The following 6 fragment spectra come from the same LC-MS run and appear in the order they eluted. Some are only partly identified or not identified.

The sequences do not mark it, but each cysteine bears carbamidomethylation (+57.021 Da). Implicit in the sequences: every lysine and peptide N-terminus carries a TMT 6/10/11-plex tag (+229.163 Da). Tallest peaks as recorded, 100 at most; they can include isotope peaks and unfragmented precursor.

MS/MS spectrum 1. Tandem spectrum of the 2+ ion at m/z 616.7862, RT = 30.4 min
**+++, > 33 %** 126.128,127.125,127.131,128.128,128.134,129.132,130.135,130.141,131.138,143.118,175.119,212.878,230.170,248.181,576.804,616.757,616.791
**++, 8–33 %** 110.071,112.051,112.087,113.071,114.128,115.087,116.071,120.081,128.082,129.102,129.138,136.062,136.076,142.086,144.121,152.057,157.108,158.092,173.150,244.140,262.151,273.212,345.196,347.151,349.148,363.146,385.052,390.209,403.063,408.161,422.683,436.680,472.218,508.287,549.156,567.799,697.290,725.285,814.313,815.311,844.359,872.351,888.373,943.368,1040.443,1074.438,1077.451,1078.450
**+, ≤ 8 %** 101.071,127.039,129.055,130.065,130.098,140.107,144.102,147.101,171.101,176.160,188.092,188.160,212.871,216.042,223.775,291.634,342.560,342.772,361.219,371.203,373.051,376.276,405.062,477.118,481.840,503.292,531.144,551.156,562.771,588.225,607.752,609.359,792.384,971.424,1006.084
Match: DY[+79.9663]HFVSR
Chance of being right: 99%
Could also be: nothing close
Modifications: phosphorylation on Y2 | Mass error: -0.9 ppm
Interpreted peaks:
| m/z | ion |
|---|---|
| 110.07 | immonium H |
| 112.09 | immonium R-NH3 |
| 120.08 | immonium F |
| 126.13 | reporter |
| 127.13 | reporter |
| 127.13 | reporter |
| 128.13 | reporter |
| 128.13 | reporter |
| 129.13 | reporter |
| 129.14 | reporter |
| 130.14 | reporter |
| 130.14 | reporter |
| 131.14 | reporter |
| 136.08 | immonium Y |
| 157.11 | y1-H2O |
| 158.09 | y1-NH3 |
| 175.12 | y1 |
| 216.04 | immonium Y(ph) |
| 230.17 | cleaved tag |
| 244.14 | y2-H2O |
| 262.15 | y2 |
| 345.20 | b1 |
| 361.22 | y3 |
| 436.68 | b4++ |
| 508.29 | y4 |
| 567.80 | precursor-H3PO4++ |
| 588.23 | b2 |
| 697.29 | a3 |
| 725.29 | b3 |
| 844.36 | a4 |
| 872.35 | b4 |
| 888.37 | y6 |
| 971.42 | b5 |
| 1040.44 | b6-H2O |

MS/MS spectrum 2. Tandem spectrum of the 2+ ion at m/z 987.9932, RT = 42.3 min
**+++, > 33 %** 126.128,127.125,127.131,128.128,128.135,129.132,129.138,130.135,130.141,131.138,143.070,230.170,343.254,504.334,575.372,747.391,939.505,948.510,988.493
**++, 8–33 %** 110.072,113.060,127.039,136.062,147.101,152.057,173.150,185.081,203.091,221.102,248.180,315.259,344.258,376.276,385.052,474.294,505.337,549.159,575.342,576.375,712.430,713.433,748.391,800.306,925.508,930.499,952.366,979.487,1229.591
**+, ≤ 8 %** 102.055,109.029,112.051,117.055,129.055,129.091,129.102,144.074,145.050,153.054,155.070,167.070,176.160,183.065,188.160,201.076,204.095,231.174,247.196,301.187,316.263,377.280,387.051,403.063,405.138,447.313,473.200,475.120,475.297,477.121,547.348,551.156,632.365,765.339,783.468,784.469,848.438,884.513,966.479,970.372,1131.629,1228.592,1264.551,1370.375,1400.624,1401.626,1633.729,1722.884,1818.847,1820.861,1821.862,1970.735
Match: LMTGDTY[+79.9663]TAHAGAK
Chance of being right: 99%
Could also be: nothing close
Modifications: phosphorylation on Y7 | Mass error: +1.6 ppm
Interpreted peaks:
| m/z | ion |
|---|---|
| 110.07 | immonium H |
| 126.13 | reporter |
| 127.13 | reporter |
| 127.13 | reporter |
| 128.13 | reporter |
| 128.14 | reporter |
| 129.13 | reporter |
| 129.14 | reporter |
| 130.14 | reporter |
| 130.14 | reporter |
| 131.14 | reporter |
| 230.17 | cleaved tag |
| 231.17 | cleaved tag M+1 |
| 315.26 | a1 |
| 316.26 | a1 M+1 |
| 343.25 | b1 |
| 344.26 | b1 M+1 |
| 376.28 | y1 |
| 377.28 | y1 M+1 |
| 447.31 | y2 |
| 474.29 | b2 |
| 475.30 | b2 M+1 |
| 504.33 | y3 |
| 505.34 | y3 M+1 |
| 547.35 | a3 |
| 575.34 | b3 |
| 575.37 | y4 |
| 576.38 | y4 M+1 |
| 632.37 | b4 |
| 712.43 | y5 |
| 713.43 | y5 M+1 |
| 747.39 | b5 |
| 748.39 | b5 M+1 |
| 783.47 | y6 |
| 784.47 | y6 M+1 |
| 848.44 | b6 |
| 884.51 | y7 |
| 979.49 | precursor-NH3++ |
| 1228.59 | y9 |
| 1400.62 | b10 |

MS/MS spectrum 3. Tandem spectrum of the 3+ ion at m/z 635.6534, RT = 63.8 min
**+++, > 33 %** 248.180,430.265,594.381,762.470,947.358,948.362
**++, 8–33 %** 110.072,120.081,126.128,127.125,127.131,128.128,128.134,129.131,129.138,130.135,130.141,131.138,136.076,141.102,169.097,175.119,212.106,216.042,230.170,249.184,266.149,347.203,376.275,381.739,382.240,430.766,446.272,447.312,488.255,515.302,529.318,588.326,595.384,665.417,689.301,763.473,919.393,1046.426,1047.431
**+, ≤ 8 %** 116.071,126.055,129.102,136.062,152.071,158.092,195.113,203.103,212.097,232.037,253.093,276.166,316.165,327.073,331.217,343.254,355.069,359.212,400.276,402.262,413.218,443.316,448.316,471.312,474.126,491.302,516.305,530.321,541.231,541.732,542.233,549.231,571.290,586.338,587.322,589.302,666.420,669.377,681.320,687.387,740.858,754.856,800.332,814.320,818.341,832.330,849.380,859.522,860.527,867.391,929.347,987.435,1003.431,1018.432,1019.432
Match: EETY[+79.9663]DVPPAFAK
Chance of being right: 99%
Could also be: nothing close
Modifications: phosphorylation on Y4 | Mass error: +0.5 ppm
Interpreted peaks:
| m/z | ion |
|---|---|
| 120.08 | immonium F |
| 126.13 | reporter |
| 127.13 | reporter |
| 127.13 | reporter |
| 128.13 | reporter |
| 128.13 | reporter |
| 129.13 | reporter |
| 129.14 | reporter |
| 130.14 | reporter |
| 130.14 | reporter |
| 131.14 | reporter |
| 136.08 | immonium Y |
| 141.10 | internal PA-CO |
| 169.10 | internal PA |
| 195.11 | internal PP |
| 216.04 | immonium Y(ph) |
| 230.17 | cleaved tag |
| 266.15 | internal PPA |
| 316.17 | internal PAF |
| 331.22 | a1 |
| 359.21 | b1 |
| 376.28 | y1 |
| 381.74 | y5++ |
| 382.24 | y5++ M+1 |
| 413.22 | internal PPAF |
| 430.27 | y6++ |
| 430.77 | y6++ M+1 |
| 447.31 | y2 |
| 448.32 | y2 M+1 |
| 474.13 | internal ETY[+79.9663] |
| 488.26 | b2 |
| 571.29 | b3-H2O |
| 589.30 | b3 |
| 594.38 | y3 |
| 595.38 | y3 M+1 |
| 665.42 | y4 |
| 666.42 | y4 M+1 |
| 762.47 | y5 |
| 763.47 | y5 M+1 |
| 814.32 | b4-H2O |
| 832.33 | b4 |
| 859.52 | y6 |
| 860.53 | y6 M+1 |
| 929.35 | b5-H2O |
| 947.36 | b5 |
| 948.36 | b5 M+1 |
| 1018.43 | a6 |
| 1019.43 | a6 M+1 |
| 1046.43 | b6 |
| 1047.43 | b6 M+1 |

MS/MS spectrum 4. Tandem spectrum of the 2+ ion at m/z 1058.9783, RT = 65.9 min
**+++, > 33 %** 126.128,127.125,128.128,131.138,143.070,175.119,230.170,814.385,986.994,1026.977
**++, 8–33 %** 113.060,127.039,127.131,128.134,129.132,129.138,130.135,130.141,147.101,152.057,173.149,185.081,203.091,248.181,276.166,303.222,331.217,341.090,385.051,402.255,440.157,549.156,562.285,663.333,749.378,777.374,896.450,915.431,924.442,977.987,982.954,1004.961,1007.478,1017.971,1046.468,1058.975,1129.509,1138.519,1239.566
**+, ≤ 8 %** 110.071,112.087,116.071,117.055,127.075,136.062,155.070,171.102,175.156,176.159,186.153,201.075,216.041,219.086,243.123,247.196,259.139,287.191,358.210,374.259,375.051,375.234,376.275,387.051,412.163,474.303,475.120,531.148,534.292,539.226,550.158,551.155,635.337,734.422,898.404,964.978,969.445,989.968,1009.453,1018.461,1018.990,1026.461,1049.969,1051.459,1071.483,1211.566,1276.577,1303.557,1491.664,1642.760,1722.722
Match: TACTNFM[+15.9949]MTPY[+79.9663]VVTR
Chance of being right: 99%
Could also be: nothing close
Modifications: oxidation on M7 and phosphorylation on Y11 | Mass error: +1.2 ppm
Interpreted peaks:
| m/z | ion |
|---|---|
| 112.09 | immonium R-NH3 |
| 126.13 | reporter |
| 127.13 | reporter |
| 127.13 | reporter |
| 128.13 | reporter |
| 128.13 | reporter |
| 129.13 | reporter |
| 129.14 | reporter |
| 130.14 | reporter |
| 130.14 | reporter |
| 131.14 | reporter |
| 175.12 | y1 |
| 216.04 | immonium Y(ph) |
| 230.17 | cleaved tag |
| 259.14 | y2-NH3 |
| 276.17 | y2 |
| 303.22 | a1 |
| 331.22 | b1 |
| 358.21 | y3-NH3 |
| 374.26 | a2 |
| 375.23 | y3 |
| 402.26 | b2 |
| 440.16 | internal PY[+79.9663]V |
| 474.30 | y4 |
| 534.29 | a3 |
| 539.23 | internal PY[+79.9663]VV |
| 562.29 | b3 |
| 635.34 | a4 |
| 663.33 | b4 |
| 749.38 | a5 |
| 777.37 | b5 |
| 814.39 | y6 |
| 896.45 | a6 |
| 898.40 | y7-NH3 |
| 915.43 | y7 |
| 924.44 | b6 |
| 1007.48 | b7-CH4SO |
| 1026.98 | precursor-CH4SO++ |
| 1046.47 | y8 |
| 1049.97 | precursor-H2O++ |
| 1058.98 | precursor++ |
| 1071.48 | b7 |
| 1129.51 | y9-CH4SO |
| 1138.52 | b8-CH4SO |
| 1239.57 | b9-CH4SO |
| 1276.58 | y10-CH4SO |
| 1303.56 | b9 |
| 1491.66 | y12-CH4SO |

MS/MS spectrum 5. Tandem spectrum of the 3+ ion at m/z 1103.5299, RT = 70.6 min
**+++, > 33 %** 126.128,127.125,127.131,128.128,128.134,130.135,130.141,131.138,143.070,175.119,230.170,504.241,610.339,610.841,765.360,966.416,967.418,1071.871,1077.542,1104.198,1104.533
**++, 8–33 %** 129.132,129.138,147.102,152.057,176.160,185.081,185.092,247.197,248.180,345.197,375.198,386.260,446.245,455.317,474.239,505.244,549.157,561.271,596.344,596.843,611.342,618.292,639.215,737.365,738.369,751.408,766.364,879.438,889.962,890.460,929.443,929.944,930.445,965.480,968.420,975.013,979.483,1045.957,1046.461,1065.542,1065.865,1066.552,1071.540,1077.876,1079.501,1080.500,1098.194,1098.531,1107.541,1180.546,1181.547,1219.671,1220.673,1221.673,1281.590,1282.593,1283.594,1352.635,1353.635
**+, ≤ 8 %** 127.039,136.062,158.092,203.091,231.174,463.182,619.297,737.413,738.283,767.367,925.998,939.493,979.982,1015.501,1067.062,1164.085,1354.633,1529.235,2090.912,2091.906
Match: DESGFPKPPSY[+79.9663]NVATTLPSYDEAER
Chance of being right: 70%
Could also be: DESGFPKPPS[+79.9663]YNVATTLPSYDEAER (25%)
The peaks do not settle the modification site.
Interpreted peaks, assuming the first:
| m/z | ion |
|---|---|
| 126.13 | reporter |
| 127.13 | reporter |
| 127.13 | reporter |
| 128.13 | reporter |
| 128.13 | reporter |
| 129.13 | reporter |
| 129.14 | reporter |
| 130.14 | reporter |
| 130.14 | reporter |
| 131.14 | reporter |
| 158.09 | y1-NH3 |
| 175.12 | y1 |
| 230.17 | cleaved tag |
| 231.17 | cleaved tag M+1 |
| 345.20 | b1 |
| 375.20 | y3 |
| 446.25 | a2 |
| 463.18 | internal PSYD |
| 474.24 | b2 |
| 504.24 | y4 |
| 505.24 | y4 M+1 |
| 561.27 | b3 |
| 610.34 | b7++ |
| 610.84 | b7++ M+1 |
| 611.34 | b7++ M+2 |
| 618.29 | b4 |
| 619.30 | b4 M+1 |
| 639.22 | internal PPSY[+79.9663]N |
| 737.37 | a5 |
| 738.28 | internal PPSY[+79.9663]NV |
| 738.37 | a5 M+1 |
| 765.36 | b5 |
| 766.36 | b5 M+1 |
| 767.37 | b5 M+2 |
| 929.44 | b12++ |
| 929.94 | b12++ M+1 |
| 930.45 | b12++ M+2 |
| 966.42 | y8 |
| 967.42 | y8 M+1 |
| 968.42 | y8 M+2 |
| 979.48 | internal PKPPSY[+79.9663] |
| 1079.50 | y9 |
| 1080.50 | y9 M+1 |
| 1180.55 | y10 |
| 1181.55 | y10 M+1 |
| 1219.67 | b7 |
| 1220.67 | b7 M+1 |
| 1221.67 | b7 M+2 |
| 1281.59 | y11 |
| 1282.59 | y11 M+1 |
| 1283.59 | y11 M+2 |
| 1352.64 | y12 |
| 1353.64 | y12 M+1 |
| 1354.63 | y12 M+2 |

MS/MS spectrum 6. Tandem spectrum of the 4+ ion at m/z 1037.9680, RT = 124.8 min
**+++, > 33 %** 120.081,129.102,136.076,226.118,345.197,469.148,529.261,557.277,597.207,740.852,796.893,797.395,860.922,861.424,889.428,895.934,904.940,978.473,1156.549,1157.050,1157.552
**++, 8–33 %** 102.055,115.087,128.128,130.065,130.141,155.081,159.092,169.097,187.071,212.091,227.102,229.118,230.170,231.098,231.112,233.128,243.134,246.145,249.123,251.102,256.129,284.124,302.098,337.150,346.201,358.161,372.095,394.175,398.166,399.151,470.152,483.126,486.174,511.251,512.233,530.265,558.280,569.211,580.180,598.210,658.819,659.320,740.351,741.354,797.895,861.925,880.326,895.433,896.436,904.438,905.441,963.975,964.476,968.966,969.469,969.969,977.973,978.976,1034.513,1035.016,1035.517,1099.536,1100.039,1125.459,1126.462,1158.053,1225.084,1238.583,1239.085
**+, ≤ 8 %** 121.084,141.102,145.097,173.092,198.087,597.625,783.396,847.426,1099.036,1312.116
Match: DPDERPTFEYIQSFLEDYFTATEPQY[+79.9663]QPGENL
Chance of being right: 98%
Could also be: nothing close
Modifications: phosphorylation on Y26 | Mass error: -0.6 ppm
Interpreted peaks:
| m/z | ion |
|---|---|
| 102.06 | immonium E |
| 120.08 | immonium F |
| 121.08 | immonium F M+1 |
| 128.13 | reporter |
| 130.14 | reporter |
| 136.08 | immonium Y |
| 145.10 | internal TA-CO |
| 155.08 | internal PG |
| 173.09 | internal TA |
| 187.07 | internal GE |
| 226.12 | internal PQ |
| 227.10 | internal EP |
| 229.12 | y2-NH3 |
| 230.17 | cleaved tag |
| 231.10 | internal TE |
| 231.11 | internal TF-H2O |
| 243.13 | internal LE |
| 246.15 | y2 |
| 249.12 | internal TF |
| 284.12 | internal PGE |
| 345.20 | b1 |
| 346.20 | b1 M+1 |
| 358.16 | y3-NH3 |
| 372.10 | internal QY[+79.9663] |
| 398.17 | internal PGEN |
| 469.15 | internal PQY[+79.9663] |
| 470.15 | internal PQY[+79.9663] M+1 |
| 511.25 | y5-H2O |
| 512.23 | y5-NH3 |
| 529.26 | y5 |
| 530.27 | y5 M+1 |
| 557.28 | b3 |
| 558.28 | b3 M+1 |
| 597.21 | internal PQY[+79.9663]Q |
| 598.21 | internal PQY[+79.9663]Q M+1 |
| 658.82 | b9++ |
| 659.32 | b9++ M+1 |
| 740.35 | b10++ |
| 740.85 | b10++ M+1 |
| 741.35 | b10++ M+2 |
| 796.89 | b11++ |
| 797.40 | b11++ M+1 |
| 797.90 | b11++ M+2 |
| 860.92 | b12++ |
| 861.42 | b12++ M+1 |
| 861.93 | b12++ M+2 |
| 895.43 | b13-H2O++ |
| 895.93 | b13-H2O++ M+1 |
| 896.44 | b13-H2O++ M+2 |
| 904.44 | b13++ |
| 904.94 | b13++ M+1 |
| 905.44 | b13++ M+2 |
| 968.97 | b14-H2O++ |
| 969.47 | b14-H2O++ M+1 |
| 969.97 | b14-H2O++ M+2 |
| 977.97 | b14++ |
| 978.47 | b14++ M+1 |
| 978.98 | b14++ M+2 |
| 1034.51 | b15++ |
| 1035.02 | b15++ M+1 |
| 1035.52 | b15++ M+2 |
| 1099.04 | b16++ |
| 1125.46 | y9 |
| 1126.46 | y9 M+1 |
| 1156.55 | b17++ |
| 1157.05 | b17++ M+1 |
| 1157.55 | b17++ M+2 |
| 1158.05 | b17++ M+3 |

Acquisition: The sample was prepared from Homo sapiens. Sample conditions: strain: patient-derived xenograft line GBM84; material: glioblastoma xenograft tumour tissue; health: glioblastoma; method: TMT10plex labelling. The digestion used trypsin. For these spectra the fragmentation method was HCD.